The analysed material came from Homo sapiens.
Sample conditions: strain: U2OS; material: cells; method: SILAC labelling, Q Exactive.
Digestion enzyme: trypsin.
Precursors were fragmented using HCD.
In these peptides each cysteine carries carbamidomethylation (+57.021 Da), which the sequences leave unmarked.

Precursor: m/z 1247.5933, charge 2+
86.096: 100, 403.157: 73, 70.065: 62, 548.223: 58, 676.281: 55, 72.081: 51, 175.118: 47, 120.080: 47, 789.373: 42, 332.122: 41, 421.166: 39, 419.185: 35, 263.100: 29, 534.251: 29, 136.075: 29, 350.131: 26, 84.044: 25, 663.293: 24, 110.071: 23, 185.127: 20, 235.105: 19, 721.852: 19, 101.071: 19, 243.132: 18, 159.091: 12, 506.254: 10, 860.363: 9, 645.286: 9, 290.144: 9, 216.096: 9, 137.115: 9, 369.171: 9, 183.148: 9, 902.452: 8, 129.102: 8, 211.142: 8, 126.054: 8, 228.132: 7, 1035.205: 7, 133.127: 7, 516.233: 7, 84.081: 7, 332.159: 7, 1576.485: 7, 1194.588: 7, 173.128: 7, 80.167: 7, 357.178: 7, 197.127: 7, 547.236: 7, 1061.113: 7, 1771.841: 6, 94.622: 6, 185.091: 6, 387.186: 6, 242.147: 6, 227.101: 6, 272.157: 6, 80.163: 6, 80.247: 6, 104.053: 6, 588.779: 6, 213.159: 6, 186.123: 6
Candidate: DFSALESQLQDTQELLQEEN[Deamidated]R - 90%
Calculated mass: 2493.1507 Da | Explained intensity: 67% | Backbone bonds with an ion: 12 of 20
Annotation: 86.096 imm L/I; 403.157 b4-H2O; 548.223 y4; 676.281 y5; 175.118 y1; 120.080 imm F; 789.373 y6; 332.122 b3-H2O; 421.166 b4; 419.185 y3; 263.100 b2; 534.251 b5; 350.131 b3; 84.044 imm E-H2O; 663.293 b6; 185.127 int AL; 235.105 a2; 101.071 imm Q; 243.132 int LE; 506.254 a5; 860.363 b8-H2O; 645.286 b6-H2O; 290.144 y2; 216.096 int SQ; 902.452 y7; 516.233 b5-H2O; 242.147 int QL; 272.157 int SAL